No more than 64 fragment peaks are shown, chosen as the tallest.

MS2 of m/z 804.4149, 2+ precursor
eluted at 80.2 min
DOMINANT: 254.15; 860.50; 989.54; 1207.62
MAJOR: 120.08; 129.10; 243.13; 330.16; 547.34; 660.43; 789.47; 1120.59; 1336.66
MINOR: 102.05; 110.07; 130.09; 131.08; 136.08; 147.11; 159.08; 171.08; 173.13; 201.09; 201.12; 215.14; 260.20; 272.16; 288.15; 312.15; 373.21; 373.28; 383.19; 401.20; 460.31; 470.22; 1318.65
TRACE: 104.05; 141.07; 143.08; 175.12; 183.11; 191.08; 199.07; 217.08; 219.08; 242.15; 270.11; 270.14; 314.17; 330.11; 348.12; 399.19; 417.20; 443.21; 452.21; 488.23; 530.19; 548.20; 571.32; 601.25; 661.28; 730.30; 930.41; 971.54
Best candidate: ASLESMEAEISSLLK (prob. 0.99)
Mods: none | Elemental formula: C68H118N16O26S | Precursor error: +1.8 ppm | Matched intensity: 86% | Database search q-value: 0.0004 | Residues whose order the peaks leave open: A1-S2
What each peak is: imm. E (102.05), imm. M (104.05), y1-H2O (129.10), y1-NH3 (130.09), a2 (131.08), b2-H2O (141.07), y1 (147.11), b2 (159.08), int. SL-CO (173.13), int. SL-H2O (183.11), int. SM-CO (191.08), int. ES-H2O (199.07), int. EA (201.09), int. SL (201.12), int. LE-CO (215.14), int. ES (217.08), int. SM (219.08), int. LE (243.13), b3-H2O (254.15), y2 (260.20), int. ISS-H2O (270.14), b3 (272.16), int. ISS (288.15), int. SLE-H2O (312.15), int. AEI (314.17), int. ESM-H2O (330.11), int. SLE (330.16), int. ESM (348.12), a4 (373.21), y3 (373.28), b4-H2O (383.19), b4 (401.20), int. SLES (417.20), int. EAEI (443.21), y4 (460.31), b5-H2O (470.22), b5 (488.23), y5 (547.34), y6 (660.43), y7 (789.47), y8 (860.50), y9-H2O (971.54), y9 (989.54), y10 (1120.59), y11 (1207.62), y12-H2O (1318.65), y12 (1336.66)

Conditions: The peptides come from proteins digested with trypsin. MS instrument: Q Exactive HF | fragmentation: HCD.